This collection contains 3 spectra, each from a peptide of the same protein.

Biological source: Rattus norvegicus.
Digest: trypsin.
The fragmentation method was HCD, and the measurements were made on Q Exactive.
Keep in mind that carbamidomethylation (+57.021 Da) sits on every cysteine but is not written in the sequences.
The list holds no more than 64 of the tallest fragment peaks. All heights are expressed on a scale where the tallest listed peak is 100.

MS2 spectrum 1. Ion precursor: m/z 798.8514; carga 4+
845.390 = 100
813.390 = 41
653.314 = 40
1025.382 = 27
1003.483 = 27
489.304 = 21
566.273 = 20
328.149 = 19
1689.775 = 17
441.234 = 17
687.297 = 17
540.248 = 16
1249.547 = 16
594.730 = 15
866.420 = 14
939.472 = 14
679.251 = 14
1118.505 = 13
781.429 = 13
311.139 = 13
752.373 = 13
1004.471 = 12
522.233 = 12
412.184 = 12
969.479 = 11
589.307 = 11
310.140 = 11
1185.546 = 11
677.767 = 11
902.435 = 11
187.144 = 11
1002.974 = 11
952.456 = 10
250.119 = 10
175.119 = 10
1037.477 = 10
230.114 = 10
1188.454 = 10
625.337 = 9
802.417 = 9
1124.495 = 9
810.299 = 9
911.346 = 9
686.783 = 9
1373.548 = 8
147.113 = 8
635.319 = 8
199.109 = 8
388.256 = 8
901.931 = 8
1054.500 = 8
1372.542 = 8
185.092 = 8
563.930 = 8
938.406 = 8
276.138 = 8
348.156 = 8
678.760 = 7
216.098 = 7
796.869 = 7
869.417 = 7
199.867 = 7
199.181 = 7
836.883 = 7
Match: M[Oxidation]KENCMTNYTTIPTEIMDHNVSPFM[Oxidation]R 98%
Assigned peaks:
y1: 175.119
internal SP: 185.092
internal PT: 199.109
internal TN: 216.098
b2: 276.138
internal PTE-H2O: 310.140
internal PTE: 328.149
internal IPTE: 441.234
y14^3: 563.930
y4: 566.273
y5-CH4SO: 589.307
b9^2: 594.730
y16^3: 635.319
y5: 653.314
b5: 679.251
b11-H2O^2: 686.783
y6: 752.373
y13^2: 796.869
y7-CH4SO: 802.417
b6: 810.299
y14-CH4SO^2: 813.390
y14-NH3^2: 836.883
y14^2: 845.390
y7: 866.420
y15^2: 901.931
y15^2 isotope: 902.435
b7: 911.346
y16^2: 952.456
y17^2: 1002.974
y8: 1003.483
b8: 1025.382
y9: 1118.505
y10-CH4SO: 1185.546
b9: 1188.454
y10: 1249.547
b11-H2O: 1372.542
b11-H2O isotope: 1373.548
y14: 1689.775

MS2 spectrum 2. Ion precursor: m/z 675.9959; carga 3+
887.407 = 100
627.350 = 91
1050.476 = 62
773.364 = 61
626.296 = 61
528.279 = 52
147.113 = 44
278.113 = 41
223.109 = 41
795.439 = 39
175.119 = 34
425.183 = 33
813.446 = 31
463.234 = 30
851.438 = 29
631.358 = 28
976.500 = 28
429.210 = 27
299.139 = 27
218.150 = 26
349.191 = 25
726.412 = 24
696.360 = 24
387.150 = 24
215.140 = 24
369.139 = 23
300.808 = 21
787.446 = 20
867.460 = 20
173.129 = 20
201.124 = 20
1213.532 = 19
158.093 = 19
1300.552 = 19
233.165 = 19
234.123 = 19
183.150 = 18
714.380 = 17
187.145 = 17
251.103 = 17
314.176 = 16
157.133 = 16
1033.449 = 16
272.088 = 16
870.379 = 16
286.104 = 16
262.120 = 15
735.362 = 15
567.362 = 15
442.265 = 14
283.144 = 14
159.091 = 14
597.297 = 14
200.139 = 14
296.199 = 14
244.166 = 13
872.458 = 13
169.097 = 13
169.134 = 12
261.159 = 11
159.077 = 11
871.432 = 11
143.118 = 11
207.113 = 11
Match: NAKDVVVSYYNFYNMAK 99%
Assigned peaks:
y1: 147.113
a2: 158.093
y2-H2O: 200.139
y2-NH3: 201.124
y2: 218.150
internal SY-CO: 223.109
internal NF-CO: 234.123
internal SY: 251.103
internal NF: 262.120
internal YN: 278.113
b3: 314.176
y3: 349.191
internal YNF: 425.183
b4: 429.210
internal KDVV: 442.265
y4: 463.234
b5: 528.279
y5: 626.296
b6: 627.350
b7: 726.412
y6: 773.364
b8-H2O: 795.439
b8: 813.446
y7-NH3: 870.379
y7: 887.407
b9: 976.500
y8-NH3: 1033.449
y8: 1050.476
y9: 1213.532
y10: 1300.552

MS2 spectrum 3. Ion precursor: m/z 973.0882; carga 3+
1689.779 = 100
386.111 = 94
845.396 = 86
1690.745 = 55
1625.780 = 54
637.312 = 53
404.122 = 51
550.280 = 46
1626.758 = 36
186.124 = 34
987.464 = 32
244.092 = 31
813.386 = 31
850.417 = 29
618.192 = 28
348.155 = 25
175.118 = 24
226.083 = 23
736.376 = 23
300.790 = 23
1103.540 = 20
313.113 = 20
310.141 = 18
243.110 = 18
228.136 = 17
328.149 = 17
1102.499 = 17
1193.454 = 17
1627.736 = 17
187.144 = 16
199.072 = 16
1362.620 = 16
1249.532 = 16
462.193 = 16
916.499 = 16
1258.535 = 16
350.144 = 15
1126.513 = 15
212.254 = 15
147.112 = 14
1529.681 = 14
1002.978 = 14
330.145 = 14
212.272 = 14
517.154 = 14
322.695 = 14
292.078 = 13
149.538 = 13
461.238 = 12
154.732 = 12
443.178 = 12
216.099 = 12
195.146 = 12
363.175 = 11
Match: ENCMTNYTTIPTEIM[Oxidation]DHNVSPFMR 99%
Assigned peaks:
y1: 175.118
a2: 216.099
b2-H2O: 226.083
b2: 244.092
internal CM: 292.078
internal PTE-H2O: 310.141
internal PTE: 328.149
b3-H2O: 386.111
b3: 404.122
b4-H2O: 517.154
y4: 550.280
b5-H2O: 618.192
y5: 637.312
y6: 736.376
y14-CH4SO^2: 813.386
y14^2: 845.396
y7: 850.417
y8: 987.464
y17^2: 1002.978
y9: 1102.499
y10: 1249.532
y11: 1362.620
y14: 1689.779

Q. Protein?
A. Sulfotransferase 1A1 (Sult1a1, P17988).

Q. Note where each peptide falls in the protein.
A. NAKDVVVSYYNFYNMAK (127-143), MKENCMTNYTTIPTEIMDHNVSPFMR (228-253), ENCMTNYTTIPTEIMDHNVSPFMR (230-253).

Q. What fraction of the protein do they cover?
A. 43 of 291 residues, which is 15%.